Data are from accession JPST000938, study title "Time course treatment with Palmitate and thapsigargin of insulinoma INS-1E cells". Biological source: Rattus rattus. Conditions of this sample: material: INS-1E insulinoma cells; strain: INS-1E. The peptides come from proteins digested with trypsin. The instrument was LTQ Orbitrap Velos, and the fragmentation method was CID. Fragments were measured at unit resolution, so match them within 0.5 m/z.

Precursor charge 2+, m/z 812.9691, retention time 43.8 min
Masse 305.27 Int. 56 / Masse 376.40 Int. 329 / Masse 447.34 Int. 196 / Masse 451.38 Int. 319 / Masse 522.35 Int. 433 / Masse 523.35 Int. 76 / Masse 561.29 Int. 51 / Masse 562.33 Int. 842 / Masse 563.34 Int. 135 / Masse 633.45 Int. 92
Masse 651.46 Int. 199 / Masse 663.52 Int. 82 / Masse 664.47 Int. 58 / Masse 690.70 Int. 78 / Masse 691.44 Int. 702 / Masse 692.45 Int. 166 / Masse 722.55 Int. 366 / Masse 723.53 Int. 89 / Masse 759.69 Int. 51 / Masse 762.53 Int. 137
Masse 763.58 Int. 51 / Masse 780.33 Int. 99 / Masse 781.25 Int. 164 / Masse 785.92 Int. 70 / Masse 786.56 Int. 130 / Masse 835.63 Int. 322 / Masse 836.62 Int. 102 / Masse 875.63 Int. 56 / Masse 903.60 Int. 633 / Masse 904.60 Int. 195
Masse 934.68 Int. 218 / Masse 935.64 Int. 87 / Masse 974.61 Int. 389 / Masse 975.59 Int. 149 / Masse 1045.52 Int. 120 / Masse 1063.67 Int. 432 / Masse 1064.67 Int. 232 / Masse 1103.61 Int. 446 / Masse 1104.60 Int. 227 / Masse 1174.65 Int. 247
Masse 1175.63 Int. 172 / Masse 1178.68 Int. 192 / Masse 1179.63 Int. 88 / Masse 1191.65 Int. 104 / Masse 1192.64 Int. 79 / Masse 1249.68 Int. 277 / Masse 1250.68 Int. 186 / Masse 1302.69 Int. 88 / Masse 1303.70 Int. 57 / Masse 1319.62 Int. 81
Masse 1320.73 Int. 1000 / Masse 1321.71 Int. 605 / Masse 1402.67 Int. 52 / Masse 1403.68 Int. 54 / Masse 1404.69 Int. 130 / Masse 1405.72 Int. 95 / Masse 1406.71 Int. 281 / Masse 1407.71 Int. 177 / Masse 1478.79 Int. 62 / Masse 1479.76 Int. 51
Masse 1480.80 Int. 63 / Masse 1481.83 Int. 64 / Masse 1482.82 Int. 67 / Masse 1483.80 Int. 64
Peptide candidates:
- [iTRAQ8plex]-AADEVLAEAK[iTRAQ8plex] 99%
Elemental formula: C57[13C]14H121N17[15N]2O23
Monoisotopic mass: 1623.9293 Da
Mass error: -3.5 ppm
Intensity explained: 68%
Backbone bonds with an ion: 9 of 9
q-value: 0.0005
Measured neutral mass: 1623.924 Da
Matched peaks: 451.38 (y1), 522.35 (y2), 651.46 (y3), 722.55 (y4), 835.63 (y5), 934.68 (y6), 1063.67 (y7), 1178.68 (y8), 1249.68 (y9), 376.40 (b1), 447.34 (b2), 562.33 (b3), 691.44 (b4), 903.60 (b6), 974.61 (b7), 1103.61 (b8), 1174.65 (b9), 633.45 (y3-H2O), 762.53 (a5), 875.63 (a6), 523.35 (y2 13C), 563.34 (b3 13C), 692.45 (b4 13C), 723.53 (y4 13C), 836.62 (y5 13C), 904.60 (b6 13C), 935.64 (y6 13C), 975.59 (b7 13C), 1064.67 (y7 13C), 1104.60 (b8 13C), 1175.63 (b9 13C), 1179.63 (y8 13C), 1250.68 (y9 13C)